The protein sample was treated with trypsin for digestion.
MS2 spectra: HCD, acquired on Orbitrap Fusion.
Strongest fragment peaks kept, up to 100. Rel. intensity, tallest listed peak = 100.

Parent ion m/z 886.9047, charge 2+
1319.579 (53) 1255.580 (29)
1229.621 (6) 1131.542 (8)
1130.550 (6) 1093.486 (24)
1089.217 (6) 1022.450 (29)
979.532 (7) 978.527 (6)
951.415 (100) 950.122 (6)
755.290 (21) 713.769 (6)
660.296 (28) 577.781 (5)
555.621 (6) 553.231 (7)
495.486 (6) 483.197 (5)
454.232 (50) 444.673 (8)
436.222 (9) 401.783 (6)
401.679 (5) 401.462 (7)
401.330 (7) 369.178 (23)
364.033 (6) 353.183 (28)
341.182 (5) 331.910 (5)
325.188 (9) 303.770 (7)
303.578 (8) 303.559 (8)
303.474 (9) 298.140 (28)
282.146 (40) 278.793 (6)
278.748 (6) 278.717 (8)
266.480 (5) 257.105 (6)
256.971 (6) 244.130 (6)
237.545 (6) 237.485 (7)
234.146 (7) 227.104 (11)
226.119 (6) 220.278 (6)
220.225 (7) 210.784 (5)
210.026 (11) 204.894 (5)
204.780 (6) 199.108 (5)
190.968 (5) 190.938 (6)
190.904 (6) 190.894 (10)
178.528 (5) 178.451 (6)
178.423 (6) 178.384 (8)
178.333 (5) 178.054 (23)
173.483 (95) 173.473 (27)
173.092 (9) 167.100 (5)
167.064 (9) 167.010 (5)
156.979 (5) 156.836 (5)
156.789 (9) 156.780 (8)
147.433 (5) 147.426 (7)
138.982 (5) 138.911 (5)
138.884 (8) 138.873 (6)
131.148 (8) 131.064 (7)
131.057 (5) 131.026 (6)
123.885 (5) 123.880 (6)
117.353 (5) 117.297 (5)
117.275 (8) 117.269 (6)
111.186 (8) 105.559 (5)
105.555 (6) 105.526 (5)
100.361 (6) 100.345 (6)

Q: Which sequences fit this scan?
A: [-17.0265]-QVAATPEAAPVSDM[+15.9949]GDSK - 0.99

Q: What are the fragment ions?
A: 951.42 is y9; 1319.58 is y13; 454.23 is b5; 282.15 is b3; 1255.58 is y13-CH4SO; 1022.45 is y10; 298.14 is internal PEA; 353.18 is b4; 660.30 is y13++; 1093.49 is y11; 369.18 is internal PEAA; 755.29 is y7; 325.19 is a4; 436.22 is b5-H2O; 553.23 is y5; 234.15 is y2; 226.12 is internal AAT-H2O; 244.13 is internal AAT; 341.18 is internal AATP